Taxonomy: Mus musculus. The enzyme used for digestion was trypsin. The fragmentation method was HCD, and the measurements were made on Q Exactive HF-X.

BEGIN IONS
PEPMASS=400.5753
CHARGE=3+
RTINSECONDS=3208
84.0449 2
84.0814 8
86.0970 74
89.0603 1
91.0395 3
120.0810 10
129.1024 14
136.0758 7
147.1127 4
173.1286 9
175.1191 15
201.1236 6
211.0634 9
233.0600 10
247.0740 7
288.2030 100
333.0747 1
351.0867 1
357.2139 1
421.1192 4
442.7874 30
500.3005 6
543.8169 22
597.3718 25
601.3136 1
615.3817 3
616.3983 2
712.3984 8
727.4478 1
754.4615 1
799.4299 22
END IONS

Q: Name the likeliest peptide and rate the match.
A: LSDLRVIDLR - high, 99%

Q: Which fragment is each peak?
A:
175.12	y1
288.20	y2
615.38	y5
442.79	y7^2
500.30	y8^2
543.82	y9^2
201.12	b2
597.37	y5-H2O
754.46	y6-NH3
173.13	a2
86.10	L/I immonium

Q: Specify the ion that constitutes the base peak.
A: At m/z 288.2030 the ion is y2, which denotes the last 2 residues (LR), charge 1+.

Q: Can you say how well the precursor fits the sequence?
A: Calc. m/z 400.5751, error +0.6 ppm.

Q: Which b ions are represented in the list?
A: b2.

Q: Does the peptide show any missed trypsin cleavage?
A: It contains 1, located after R5.